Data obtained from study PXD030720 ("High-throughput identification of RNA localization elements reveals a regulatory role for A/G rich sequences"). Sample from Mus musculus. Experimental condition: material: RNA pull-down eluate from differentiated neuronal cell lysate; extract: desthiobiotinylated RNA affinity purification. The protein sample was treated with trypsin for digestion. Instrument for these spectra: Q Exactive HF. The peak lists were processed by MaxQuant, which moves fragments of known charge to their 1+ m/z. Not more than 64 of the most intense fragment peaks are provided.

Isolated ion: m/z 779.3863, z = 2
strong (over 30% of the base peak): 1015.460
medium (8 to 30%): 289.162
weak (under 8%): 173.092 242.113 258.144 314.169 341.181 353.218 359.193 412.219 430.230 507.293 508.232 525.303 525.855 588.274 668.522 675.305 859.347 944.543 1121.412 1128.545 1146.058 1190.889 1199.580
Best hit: ATSVALPGWSPSDNR - 0.99
Theoretical neutral mass: 1556.7583 Da
Matched intensity: 93%
Bond coverage: 7 of 14
Protein's organism: Mus musculus
Observed mass: 1556.758 Da
Identified fragments: 289.162 is y2; 588.274 is y5; 675.305 is y6; 1015.460 is y9; 508.232 is y9++; 1128.545 is y10; 1199.580 is y11; 173.092 is b2; 359.193 is b4; 430.230 is b5; 242.113 is b3-H2O; 341.181 is b4-H2O; 412.219 is b5-H2O; 525.303 is b6-H2O; 258.144 is int SVA